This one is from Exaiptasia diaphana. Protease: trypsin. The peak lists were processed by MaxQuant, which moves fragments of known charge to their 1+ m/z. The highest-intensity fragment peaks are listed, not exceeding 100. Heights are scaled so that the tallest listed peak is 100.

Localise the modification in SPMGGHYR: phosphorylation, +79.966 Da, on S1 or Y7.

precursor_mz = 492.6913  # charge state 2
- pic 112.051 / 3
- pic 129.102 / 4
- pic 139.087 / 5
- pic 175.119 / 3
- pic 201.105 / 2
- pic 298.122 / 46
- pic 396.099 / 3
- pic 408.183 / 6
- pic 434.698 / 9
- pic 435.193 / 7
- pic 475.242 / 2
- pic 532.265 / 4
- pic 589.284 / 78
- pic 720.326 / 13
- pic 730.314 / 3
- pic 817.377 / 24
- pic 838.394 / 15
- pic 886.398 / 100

S(ph)PMGGHYR, modified at S1. Judged by y5 at 589.284, y6 at 720.326 and y7 at 817.377, the fit is to S1 and not to Y7.

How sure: 99%
Assignments:
- 175.119: y1
- 475.242: y3
- 532.265: y4
- 589.284: y5
- 720.326: y6
- 817.377: y7
- 396.099: b3
- 298.122: b3-H3PO4